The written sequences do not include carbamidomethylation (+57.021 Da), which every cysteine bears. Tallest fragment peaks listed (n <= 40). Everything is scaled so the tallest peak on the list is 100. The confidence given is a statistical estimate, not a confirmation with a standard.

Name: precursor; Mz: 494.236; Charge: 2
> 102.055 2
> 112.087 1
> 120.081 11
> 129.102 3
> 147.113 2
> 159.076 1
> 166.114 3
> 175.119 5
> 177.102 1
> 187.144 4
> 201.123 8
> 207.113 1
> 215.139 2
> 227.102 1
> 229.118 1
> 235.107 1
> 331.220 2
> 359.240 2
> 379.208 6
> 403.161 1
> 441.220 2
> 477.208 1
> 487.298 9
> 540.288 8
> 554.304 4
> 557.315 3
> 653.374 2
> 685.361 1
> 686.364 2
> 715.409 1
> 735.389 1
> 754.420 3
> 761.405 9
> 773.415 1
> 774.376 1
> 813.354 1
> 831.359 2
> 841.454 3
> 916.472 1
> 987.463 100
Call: [-17.0265]-QDGFPERR
ID confidence: very strong
Alternative assignments: none
Formula: C42H62N14O14
Explained intensity: 66%
Measured neutral mass: 986.457 Da
Assigned peaks:
> 102.055 2 <immonium E>
> 112.087 1 <immonium R-NH3>
> 120.081 11 <immonium F>
> 129.102 3 <unassigned>
> 147.113 2 <unassigned>
> 159.076 1 <unassigned>
> 166.114 3 <unassigned>
> 175.119 5 <y1>
> 177.102 1 <unassigned>
> 187.144 4 <unassigned>
> 201.123 8 <unassigned>
> 207.113 1 <unassigned>
> 215.139 2 <unassigned>
> 227.102 1 <unassigned>
> 229.118 1 <unassigned>
> 235.107 1 <unassigned>
> 331.220 2 <y2>
> 359.240 2 <unassigned>
> 379.208 6 <unassigned>
> 403.161 1 <unassigned>
> 441.220 2 <unassigned>
> 477.208 1 <unassigned>
> 487.298 9 <unassigned>
> 540.288 8 <y4-NH3>
> 554.304 4 <unassigned>
> 557.315 3 <y4>
> 653.374 2 <unassigned>
> 685.361 1 <unassigned>
> 686.364 2 <unassigned>
> 715.409 1 <unassigned>
> 735.389 1 <unassigned>
> 754.420 3 <unassigned>
> 761.405 9 <y6>
> 773.415 1 <unassigned>
> 774.376 1 <unassigned>
> 813.354 1 <b7>
> 831.359 2 <unassigned>
> 841.454 3 <unassigned>
> 916.472 1 <unassigned>
> 987.463 100 <prec>

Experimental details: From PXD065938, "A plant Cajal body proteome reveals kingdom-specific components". This one is from Nicotiana benthamiana. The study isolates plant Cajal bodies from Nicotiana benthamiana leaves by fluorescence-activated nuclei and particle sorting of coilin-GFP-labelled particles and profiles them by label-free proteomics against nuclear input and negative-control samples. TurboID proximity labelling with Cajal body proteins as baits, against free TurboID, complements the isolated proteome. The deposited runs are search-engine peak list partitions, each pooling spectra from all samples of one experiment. Experimental condition: material: leaf nuclear fractions and isolated Cajal bodies; extract: fluorescence-activated sorted nuclei and particles, crosslink reversed; method: label-free, Orbitrap Exploris 480, top20 HCD; pooled peak list. Enzymatic digestion was performed using trypsin. Note that fragments of known charge are reported as if singly charged.